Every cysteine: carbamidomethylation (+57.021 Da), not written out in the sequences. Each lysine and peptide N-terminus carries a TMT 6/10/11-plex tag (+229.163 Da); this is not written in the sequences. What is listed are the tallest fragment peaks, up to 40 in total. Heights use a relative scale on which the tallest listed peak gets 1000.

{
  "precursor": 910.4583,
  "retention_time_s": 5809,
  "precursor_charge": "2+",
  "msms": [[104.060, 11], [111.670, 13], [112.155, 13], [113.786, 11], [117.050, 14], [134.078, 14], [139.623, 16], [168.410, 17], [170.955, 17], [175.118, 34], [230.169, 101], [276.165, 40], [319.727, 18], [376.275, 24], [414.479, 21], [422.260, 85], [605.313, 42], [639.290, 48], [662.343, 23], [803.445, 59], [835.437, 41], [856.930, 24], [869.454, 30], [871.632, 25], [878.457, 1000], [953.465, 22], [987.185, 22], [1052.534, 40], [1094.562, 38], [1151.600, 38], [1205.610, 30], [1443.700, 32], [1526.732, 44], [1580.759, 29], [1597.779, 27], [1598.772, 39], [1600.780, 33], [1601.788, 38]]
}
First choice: M(ox)YEVVYQIGSETR (prob. 90%)
Modifications: oxidation on M1 | Calculated mass: 1818.9025 Da | Cleavages seen: 7 of 12 | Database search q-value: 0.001 | Organism: Felis catus | Residues whose order the peaks leave open: Y2-E3, Y6-Q7, I8-E11
Peaks accounted for: 878.457 [precursor-CH4SO++], 230.169 [whole tag], 803.445 [b5-CH4SO], 1526.732 [b11-H2O], 605.313 [b3-CH4SO], 1052.534 [y9], 276.165 [y2], 1151.600 [y10], 1094.562 [b7-CH4SO], 175.118 [y1], 1443.700 [y12], 662.343 [y6], 953.465 [y8]

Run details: This one is from Felis catus. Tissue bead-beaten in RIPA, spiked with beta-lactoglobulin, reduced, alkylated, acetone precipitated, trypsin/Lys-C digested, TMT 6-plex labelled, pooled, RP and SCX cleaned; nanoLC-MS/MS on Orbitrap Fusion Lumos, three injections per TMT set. Cleavage enzyme: trypsin. MS used: Orbitrap Fusion Lumos.